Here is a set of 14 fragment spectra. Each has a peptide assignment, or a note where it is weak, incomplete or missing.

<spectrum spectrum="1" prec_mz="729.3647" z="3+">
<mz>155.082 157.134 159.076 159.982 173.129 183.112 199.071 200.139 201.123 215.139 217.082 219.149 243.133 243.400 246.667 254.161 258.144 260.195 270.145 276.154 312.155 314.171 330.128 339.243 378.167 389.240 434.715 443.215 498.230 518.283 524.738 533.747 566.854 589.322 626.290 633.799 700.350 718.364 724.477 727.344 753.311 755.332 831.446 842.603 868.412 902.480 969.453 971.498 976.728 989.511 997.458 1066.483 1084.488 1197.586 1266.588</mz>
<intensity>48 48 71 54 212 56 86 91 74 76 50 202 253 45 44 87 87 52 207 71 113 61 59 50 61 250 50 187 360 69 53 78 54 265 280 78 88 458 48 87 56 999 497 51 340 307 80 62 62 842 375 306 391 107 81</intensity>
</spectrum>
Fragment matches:
| m/z | ion |
|---|---|
| 276.154 | y2 |
| 389.240 | y3 |
| 518.283 | y4 |
| 589.322 | y5 |
| 718.364 | y6 |
| 831.446 | y7 |
| 902.480 | y8 |
| 989.511 | y9 |
| 254.161 | b2 |
| 498.230 | b4 |
| 626.290 | b5 |
| 755.332 | b6 |
| 378.167 | b6^2+ |
| 868.412 | b7 |
| 434.715 | b7^2+ |
| 997.458 | b8 |
| 1084.488 | b9 |
| 1197.586 | b10 |
| 258.144 | y2-H2O |
| 700.350 | y6-H2O |
| 971.498 | y9-H2O |
| 1066.483 | b9-H2O |
| 533.747 | b9-H2O^2+ |
| 1266.588 | b11-H2O |
| 633.799 | b11-H2O^2+ |
| 159.076 | internal-SA |
| 173.129 | internal-SL-CO |
| 183.112 | internal-SL-H2O |
| 199.071 | internal-ES-H2O |
| 201.123 | internal-SL |
| 215.139 | internal-EL-CO |
| 217.082 | internal-ES |
| 243.133 | internal-EL |
| 314.171 | internal-AIE |
| 330.128 | internal-EAE |
| 443.215 | internal-IEAE |
Assignment: RPEDQELESLSAIEAELEK (99%)
Source protein: Chromogranin-A (CHGA, P10645)
Species: Homo sapiens

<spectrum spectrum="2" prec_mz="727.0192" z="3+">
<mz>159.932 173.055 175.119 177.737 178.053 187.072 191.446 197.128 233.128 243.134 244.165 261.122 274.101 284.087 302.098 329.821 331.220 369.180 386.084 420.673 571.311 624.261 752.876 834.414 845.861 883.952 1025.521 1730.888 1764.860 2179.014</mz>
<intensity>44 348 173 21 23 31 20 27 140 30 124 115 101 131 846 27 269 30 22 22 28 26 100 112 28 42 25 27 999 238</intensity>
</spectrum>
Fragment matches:
| m/z | ion |
|---|---|
| 175.119 | y1 |
| 331.220 | y2 |
| 571.311 | y10^2+ |
| 752.876 | y13^2+ |
| 834.414 | y14^2+ |
| 1764.860 | y15 |
| 173.055 | b2 |
| 302.098 | b3 |
| 1025.521 | y9-NH3 |
| 284.087 | b3-H2O |
| 274.101 | a3 |
| 187.072 | internal-GE |
| 233.128 | internal-PY-CO |
| 243.134 | internal-EI |
| 261.122 | internal-PY |
Assignment: DGEIPYYAEVVATNNPDRR (90%)

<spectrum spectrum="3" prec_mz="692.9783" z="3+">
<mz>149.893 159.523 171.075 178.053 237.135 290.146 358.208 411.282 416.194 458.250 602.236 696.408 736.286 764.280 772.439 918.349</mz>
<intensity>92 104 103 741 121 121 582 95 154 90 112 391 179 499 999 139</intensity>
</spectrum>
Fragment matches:
| m/z | ion |
|---|---|
| 358.208 | y4 |
| 696.408 | y7 |
| 764.280 | b6 |
| 918.349 | b8 |
| 736.286 | a6 |
Assignment: RC(+57.02)ESC(+57.02)APGYEGNPIQPGGK (60%); alternatively something unlisted (40%)

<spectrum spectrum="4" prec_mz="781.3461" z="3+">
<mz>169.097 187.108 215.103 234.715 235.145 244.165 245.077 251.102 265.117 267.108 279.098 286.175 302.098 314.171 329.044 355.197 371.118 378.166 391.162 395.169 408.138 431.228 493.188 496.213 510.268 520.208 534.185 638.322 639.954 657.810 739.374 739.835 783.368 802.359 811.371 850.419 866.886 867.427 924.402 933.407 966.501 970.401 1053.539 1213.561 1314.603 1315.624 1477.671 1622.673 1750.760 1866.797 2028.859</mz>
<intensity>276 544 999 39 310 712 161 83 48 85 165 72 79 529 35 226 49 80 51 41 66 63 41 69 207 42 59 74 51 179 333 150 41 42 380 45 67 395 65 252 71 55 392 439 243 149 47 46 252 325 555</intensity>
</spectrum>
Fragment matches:
| m/z | ion |
|---|---|
| 244.165 | y2 |
| 187.108 | y3^2+ |
| 510.268 | y4 |
| 638.322 | y5 |
| 739.374 | y6 |
| 867.427 | y7 |
| 966.501 | y8 |
| 1053.539 | y9 |
| 1213.561 | y10 |
| 1314.603 | y11 |
| 657.810 | y11^2+ |
| 1477.671 | y12 |
| 811.371 | y14^2+ |
| 1750.760 | y15 |
| 933.407 | y16^2+ |
| 2028.859 | y17 |
| 215.103 | b2 |
| 314.171 | b3 |
| 355.197 | y3-H2O |
| 850.419 | y7-NH3 |
| 802.359 | y14-H2O^2+ |
| 866.886 | y15-H2O^2+ |
| 924.402 | y16-H2O^2+ |
| 286.175 | a3 |
| 245.077 | internal-DE |
| 251.102 | internal-SY |
| 265.117 | internal-YT |
| 267.108 | internal-HE |
| 279.098 | internal-YD |
| 302.098 | internal-DEG |
| 378.166 | internal-DVY |
| 395.169 | internal-QHE |
| 408.138 | internal-YDE |
| 496.213 | internal-TQHE |
Assignment: VDVYDEGSYTC(+57.02)SVQTQHEPK (99%)
Source protein: Limbic system-associated membrane protein (LSAMP, Q13449)
Species: Homo sapiens

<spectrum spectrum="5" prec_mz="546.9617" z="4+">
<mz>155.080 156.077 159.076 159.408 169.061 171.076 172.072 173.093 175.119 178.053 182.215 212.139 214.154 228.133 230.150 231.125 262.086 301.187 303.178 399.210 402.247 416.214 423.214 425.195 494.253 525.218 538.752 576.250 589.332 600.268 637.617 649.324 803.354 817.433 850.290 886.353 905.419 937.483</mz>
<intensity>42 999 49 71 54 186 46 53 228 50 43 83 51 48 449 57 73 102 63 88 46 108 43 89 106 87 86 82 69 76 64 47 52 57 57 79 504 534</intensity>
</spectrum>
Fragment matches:
| m/z | ion |
|---|---|
| 175.119 | y1 |
| 303.178 | y2 |
| 600.268 | y4 |
| 886.353 | y7 |
| 525.218 | y8^2+ |
| 850.290 | b6 |
| 423.214 | y3-NH3 |
| 262.086 | a2 |
Assignment: C(+57.02)EDRC(+57.02)EQGTYGNDC(+57.02)HQR (90%)
Source protein: Multiple epidermal growth factor-like domains protein 10 (MEGF10, Q96KG7)
Species: Homo sapiens

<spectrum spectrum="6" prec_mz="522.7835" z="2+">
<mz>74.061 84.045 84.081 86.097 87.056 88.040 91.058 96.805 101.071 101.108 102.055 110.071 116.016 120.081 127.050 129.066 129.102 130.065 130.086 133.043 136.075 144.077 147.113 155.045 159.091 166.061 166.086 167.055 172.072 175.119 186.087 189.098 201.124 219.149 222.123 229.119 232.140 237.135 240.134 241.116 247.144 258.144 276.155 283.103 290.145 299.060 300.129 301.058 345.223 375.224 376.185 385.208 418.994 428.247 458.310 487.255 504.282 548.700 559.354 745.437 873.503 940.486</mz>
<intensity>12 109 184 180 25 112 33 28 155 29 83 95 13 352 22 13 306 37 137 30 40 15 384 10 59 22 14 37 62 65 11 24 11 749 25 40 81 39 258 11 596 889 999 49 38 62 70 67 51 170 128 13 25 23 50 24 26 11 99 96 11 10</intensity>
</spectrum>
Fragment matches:
| m/z | ion |
|---|---|
| 175.119 | y1 |
| 232.140 | y2 |
| 345.223 | y3 |
| 458.310 | y4 |
| 559.354 | y5 |
| 745.437 | y6 |
| 873.503 | y7 |
| 172.072 | b2 |
| 300.129 | b3 |
| 428.247 | y7-H2O^2+ |
| 155.045 | b2-NH3 |
| 283.103 | b3-NH3 |
| 87.056 | a1 |
| 144.077 | a2 |
| 74.061 | imm(T) |
| 84.045 | imm(Q-NH3) |
| 86.097 | imm(L/I) |
| 101.071 | imm(Q) |
| 159.091 | imm(W) |
Assignment: NGQWTLIGR (90%)
Source protein: Peptidyl-glycine alpha-amidating monooxygenase (PAM, P19021)
Species: Homo sapiens

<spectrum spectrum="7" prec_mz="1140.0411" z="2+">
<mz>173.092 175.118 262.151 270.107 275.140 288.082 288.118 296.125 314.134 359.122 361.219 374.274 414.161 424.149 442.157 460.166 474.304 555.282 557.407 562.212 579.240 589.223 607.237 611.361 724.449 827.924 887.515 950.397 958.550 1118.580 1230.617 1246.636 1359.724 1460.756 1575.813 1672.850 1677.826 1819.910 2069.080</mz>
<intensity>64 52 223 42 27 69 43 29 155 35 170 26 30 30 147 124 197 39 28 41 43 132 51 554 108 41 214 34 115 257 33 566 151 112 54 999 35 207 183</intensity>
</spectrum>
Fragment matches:
| m/z | ion |
|---|---|
| 175.118 | y1 |
| 262.151 | y2 |
| 361.219 | y3 |
| 474.304 | y4 |
| 611.361 | y5 |
| 724.449 | y6 |
| 887.515 | y7 |
| 958.550 | y8 |
| 1118.580 | y9 |
| 1246.636 | y10 |
| 1359.724 | y11 |
| 1460.756 | y12 |
| 1575.813 | y13 |
| 1672.850 | y14 |
| 1819.910 | y15 |
| 173.092 | b2 |
| 288.118 | b3 |
| 460.166 | b5 |
| 607.237 | b6 |
| 827.924 | y14-H2O^2+ |
| 270.107 | b3-H2O |
| 442.157 | b5-H2O |
| 589.223 | b6-H2O |
| 579.240 | a6 |
| 288.082 | internal-DGD |
| 296.125 | internal-PDT-H2O |
| 314.134 | internal-PDT |
| 359.122 | internal-ADGD |
Assignment: TADGDFPDTIQC(+57.02)AYIHLVSR (99%)
Source protein: Kallikrein-6 (KLK6, Q92876)
Species: Homo sapiens

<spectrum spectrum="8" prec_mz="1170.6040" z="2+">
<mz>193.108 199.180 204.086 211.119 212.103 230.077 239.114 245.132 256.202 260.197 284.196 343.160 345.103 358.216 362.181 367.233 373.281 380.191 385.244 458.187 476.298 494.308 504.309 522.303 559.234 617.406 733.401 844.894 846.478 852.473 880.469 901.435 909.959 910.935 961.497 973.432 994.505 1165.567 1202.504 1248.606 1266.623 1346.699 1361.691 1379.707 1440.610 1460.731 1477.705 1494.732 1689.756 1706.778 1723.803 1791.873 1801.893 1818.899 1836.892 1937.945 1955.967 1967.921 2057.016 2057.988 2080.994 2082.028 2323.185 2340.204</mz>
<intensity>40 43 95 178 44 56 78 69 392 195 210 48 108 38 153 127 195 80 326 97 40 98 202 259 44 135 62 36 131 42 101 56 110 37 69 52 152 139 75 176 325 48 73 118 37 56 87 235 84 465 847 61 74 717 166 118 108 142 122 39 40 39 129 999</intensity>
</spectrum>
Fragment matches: none made
Assignment: unidentified

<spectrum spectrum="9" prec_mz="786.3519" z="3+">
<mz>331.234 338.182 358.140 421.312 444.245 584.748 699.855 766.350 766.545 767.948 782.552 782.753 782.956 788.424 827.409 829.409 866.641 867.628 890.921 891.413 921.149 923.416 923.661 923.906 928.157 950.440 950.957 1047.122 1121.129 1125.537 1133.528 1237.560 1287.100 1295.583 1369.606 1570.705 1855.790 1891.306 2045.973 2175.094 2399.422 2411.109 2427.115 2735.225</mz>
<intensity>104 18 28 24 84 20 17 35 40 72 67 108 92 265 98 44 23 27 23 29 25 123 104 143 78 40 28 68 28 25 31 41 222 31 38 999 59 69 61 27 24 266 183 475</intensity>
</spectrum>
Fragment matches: none made
Assignment: none found

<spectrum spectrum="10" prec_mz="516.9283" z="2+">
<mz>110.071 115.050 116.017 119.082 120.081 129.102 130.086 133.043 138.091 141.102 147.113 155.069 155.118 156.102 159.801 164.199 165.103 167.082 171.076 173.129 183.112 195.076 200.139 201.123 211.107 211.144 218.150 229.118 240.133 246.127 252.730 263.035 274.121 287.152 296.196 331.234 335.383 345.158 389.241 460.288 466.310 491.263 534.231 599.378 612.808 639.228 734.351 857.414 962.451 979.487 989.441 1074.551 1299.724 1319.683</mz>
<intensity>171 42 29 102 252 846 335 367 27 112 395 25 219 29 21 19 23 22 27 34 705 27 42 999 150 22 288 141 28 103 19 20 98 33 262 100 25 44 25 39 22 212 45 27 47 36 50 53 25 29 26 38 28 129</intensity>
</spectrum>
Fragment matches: none made
Assignment: none found

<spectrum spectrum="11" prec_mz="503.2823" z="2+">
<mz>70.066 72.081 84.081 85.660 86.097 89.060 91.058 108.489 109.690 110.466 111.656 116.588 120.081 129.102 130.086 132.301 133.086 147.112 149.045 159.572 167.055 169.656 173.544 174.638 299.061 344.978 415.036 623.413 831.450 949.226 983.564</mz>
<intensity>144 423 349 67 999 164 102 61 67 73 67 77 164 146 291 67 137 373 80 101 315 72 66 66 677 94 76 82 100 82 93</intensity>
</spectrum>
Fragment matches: none made
Assignment: unidentified

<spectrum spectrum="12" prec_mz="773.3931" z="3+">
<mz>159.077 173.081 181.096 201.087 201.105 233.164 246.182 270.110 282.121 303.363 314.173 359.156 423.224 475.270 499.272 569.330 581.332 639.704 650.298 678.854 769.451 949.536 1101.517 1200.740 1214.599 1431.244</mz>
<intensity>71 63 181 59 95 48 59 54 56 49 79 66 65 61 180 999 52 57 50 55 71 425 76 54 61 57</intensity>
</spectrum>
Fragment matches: none made
Assignment: no peptide assigned

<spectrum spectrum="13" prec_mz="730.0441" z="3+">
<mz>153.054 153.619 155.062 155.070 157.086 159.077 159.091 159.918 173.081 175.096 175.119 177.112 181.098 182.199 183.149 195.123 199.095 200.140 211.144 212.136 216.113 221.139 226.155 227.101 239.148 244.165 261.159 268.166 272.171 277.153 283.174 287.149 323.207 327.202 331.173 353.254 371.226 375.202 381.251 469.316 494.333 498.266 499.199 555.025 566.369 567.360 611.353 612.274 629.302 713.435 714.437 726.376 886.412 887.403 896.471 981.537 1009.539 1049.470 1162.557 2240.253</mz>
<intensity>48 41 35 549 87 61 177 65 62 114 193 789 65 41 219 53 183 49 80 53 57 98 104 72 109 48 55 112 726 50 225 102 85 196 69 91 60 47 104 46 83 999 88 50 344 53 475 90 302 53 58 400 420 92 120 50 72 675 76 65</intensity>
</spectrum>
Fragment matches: none made
Assignment: unknown

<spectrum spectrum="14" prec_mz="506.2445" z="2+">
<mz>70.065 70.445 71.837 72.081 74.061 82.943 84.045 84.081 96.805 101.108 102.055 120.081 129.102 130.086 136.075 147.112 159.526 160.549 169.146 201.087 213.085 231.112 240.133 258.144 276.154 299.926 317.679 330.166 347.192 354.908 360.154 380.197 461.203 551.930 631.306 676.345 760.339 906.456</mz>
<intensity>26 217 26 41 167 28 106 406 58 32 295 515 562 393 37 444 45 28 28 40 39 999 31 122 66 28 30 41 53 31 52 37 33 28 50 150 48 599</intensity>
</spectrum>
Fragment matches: none made
Assignment: no peptide assigned

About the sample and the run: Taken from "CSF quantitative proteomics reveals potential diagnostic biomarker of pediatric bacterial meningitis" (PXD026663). The sample was taken from Homo sapiens. Digestion of the proteins employed trypsin. Data acquired on Q Exactive. Processing: isotope clusters collapsed and converted to charge 1; other peaks left as measured.